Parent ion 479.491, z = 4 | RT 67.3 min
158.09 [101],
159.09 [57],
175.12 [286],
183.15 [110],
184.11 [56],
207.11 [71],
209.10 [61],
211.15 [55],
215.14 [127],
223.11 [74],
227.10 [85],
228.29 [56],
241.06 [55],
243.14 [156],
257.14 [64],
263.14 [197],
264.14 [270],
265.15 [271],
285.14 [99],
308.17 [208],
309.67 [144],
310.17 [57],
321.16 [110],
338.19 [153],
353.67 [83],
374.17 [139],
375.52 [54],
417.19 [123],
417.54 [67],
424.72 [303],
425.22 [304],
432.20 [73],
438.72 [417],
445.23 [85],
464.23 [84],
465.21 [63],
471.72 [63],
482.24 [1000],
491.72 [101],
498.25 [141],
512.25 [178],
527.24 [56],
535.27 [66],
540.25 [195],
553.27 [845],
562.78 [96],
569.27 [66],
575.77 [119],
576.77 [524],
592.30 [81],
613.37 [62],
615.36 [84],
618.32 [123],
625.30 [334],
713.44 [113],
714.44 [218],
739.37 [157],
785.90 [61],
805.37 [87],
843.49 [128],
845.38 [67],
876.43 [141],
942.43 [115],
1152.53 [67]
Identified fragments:
175.12 → y1 +R
338.19 → y2 +Y
425.22 → y3 +S
482.24 → y4 +G
553.27 → y5 +A
308.17 → b3 +VAH
445.23 → b4 +H
592.30 → b5 +F
739.37 → b6 +F
876.43 → b7 +H
438.72 → b7++
512.25 → b8++ +F
1152.53 → b9 +E
576.77 → b9++
625.30 → b10++ +P
158.09 → y1-NH3
321.16 → y2-NH3
464.23 → y4-H2O
465.21 → y4-NH3
535.27 → y5-H2O
183.15 → internal PL-CO
209.10 → internal AH
211.15 → internal PL
227.10 → internal EP
257.14 → internal HF-CO
285.14 → internal HF
374.17 → internal FEP
432.20 → internal HFF
569.27 → internal HHFF
Best candidate: VAHHFFHFEPLAGSYR (very strong)
Modifications: none | Monoisotopic mass: 1913.9325 Da | Explained intensity: 60% | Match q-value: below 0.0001 | Neutral mass: 1913.935 Da

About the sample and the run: The sample was prepared from Bombyx mori. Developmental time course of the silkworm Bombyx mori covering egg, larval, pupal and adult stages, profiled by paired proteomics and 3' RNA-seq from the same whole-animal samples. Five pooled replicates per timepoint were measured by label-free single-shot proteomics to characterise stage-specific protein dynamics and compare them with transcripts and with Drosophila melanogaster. Sample conditions: material: whole animal; time: pupa, day 3 post-pupation; stage: pupa. Cleaved with trypsin. Fragmentation was carried out by HCD, with Orbitrap Exploris 480 as the instrument.